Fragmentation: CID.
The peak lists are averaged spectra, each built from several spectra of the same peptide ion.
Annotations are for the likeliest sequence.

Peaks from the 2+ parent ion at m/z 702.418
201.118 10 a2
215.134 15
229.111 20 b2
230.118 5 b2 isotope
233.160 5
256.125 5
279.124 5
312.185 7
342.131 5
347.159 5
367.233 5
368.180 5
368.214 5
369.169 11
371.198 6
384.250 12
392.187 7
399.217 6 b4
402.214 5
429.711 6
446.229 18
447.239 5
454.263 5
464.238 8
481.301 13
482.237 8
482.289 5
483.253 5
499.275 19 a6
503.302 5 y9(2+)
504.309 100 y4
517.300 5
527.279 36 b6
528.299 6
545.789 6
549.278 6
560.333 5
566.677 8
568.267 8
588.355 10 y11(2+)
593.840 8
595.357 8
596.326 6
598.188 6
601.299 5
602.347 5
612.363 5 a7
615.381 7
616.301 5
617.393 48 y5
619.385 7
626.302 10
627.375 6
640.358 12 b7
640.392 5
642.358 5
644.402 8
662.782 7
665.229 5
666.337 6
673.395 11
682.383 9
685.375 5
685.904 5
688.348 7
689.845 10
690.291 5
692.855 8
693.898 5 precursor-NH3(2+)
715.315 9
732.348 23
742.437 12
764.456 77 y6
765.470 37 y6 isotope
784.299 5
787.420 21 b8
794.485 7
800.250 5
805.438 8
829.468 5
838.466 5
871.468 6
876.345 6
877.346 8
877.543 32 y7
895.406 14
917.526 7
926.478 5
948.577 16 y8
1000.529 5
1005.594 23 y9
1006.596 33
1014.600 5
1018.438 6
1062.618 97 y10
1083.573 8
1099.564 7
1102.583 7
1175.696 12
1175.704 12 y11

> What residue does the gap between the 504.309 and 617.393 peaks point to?
The distance between the peaks is 113.084, which fits the residue mass of leucine or isoleucine (L/I), 113.084.

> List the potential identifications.
DLLGGALFLPLFK (99%)

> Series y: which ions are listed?
y4, y5, y6, y7, y8, y9, y10 and y11.

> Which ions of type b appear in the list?
b2, b4, b6, b7 and b8.